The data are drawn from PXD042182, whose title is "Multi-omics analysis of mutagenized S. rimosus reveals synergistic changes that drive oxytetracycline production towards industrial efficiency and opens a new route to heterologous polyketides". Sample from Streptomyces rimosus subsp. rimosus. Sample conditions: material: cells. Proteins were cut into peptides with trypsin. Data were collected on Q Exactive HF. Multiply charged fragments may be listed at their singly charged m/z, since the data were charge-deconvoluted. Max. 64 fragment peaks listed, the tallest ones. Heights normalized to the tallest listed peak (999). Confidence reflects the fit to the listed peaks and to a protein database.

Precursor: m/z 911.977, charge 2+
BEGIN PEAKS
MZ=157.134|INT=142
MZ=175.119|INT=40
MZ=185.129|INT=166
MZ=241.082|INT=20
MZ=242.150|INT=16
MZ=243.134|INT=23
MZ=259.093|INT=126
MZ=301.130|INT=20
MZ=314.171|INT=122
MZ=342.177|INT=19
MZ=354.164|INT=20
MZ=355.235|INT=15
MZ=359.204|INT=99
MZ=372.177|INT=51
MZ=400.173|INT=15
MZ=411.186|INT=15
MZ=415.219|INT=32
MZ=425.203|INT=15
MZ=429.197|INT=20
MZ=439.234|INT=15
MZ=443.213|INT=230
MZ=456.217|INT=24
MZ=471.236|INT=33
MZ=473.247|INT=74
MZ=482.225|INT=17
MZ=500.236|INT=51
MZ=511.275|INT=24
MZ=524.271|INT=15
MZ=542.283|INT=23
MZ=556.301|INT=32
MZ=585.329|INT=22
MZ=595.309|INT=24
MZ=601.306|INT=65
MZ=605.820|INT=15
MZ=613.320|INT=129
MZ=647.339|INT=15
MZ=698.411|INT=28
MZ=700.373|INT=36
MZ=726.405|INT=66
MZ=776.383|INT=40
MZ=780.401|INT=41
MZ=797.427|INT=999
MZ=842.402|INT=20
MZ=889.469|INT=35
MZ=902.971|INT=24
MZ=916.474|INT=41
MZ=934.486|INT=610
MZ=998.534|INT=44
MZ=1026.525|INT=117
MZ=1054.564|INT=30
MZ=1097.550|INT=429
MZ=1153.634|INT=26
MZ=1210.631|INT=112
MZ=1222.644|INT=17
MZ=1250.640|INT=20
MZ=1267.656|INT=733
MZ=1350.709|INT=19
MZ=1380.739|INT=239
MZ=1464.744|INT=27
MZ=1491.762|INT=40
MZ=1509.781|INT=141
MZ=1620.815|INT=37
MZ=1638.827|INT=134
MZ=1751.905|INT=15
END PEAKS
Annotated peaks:
- y1, 175.119
- y3, 359.204
- y4, 473.247
- y5, 601.306
- y6, 700.373
- y7, 797.427
- y8, 934.486
- y9, 1097.550
- y10, 1210.631
- y10^2, 605.820
- y11, 1267.656
- y12, 1380.739
- y13, 1509.781
- y14, 1638.827
- y15, 1751.905
- b2, 185.129
- b3, 314.171
- b4, 443.213
- b5, 556.301
- b6, 613.320
- b7, 726.405
- b8, 889.469
- b9, 1026.525
- b11, 1222.644
- b12, 1350.709
- b13, 1464.744
- y3-17, 342.177
- y4-17, 456.217
- y7-17, 780.401
- y8-18, 916.474
- y13-18, 1491.762
- y14-18, 1620.815
- b4-18, 425.203
- b6-18, 595.309
- a2, 157.134
- a4, 415.219
- a7, 698.411
- a9, 998.534
- prec-18^2, 902.971
- internal EE-18, 241.082
- internal IE, 243.134
- internal EE, 259.093
- internal YH, 301.130
- internal IEE-18, 354.164
- internal IEE, 372.177
- internal EEIG, 429.197
- internal PVQN, 439.234
- internal GLYH, 471.236
Peptide: AIEEIGLYHPVQNPSR [very high]
Mods: none | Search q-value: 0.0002 | From protein: Small ribosomal subunit protein bS16 (rpsP, A0ABY3YXC1) | Organism: Streptomyces rimosus | Neutral mass: 1821.939 Da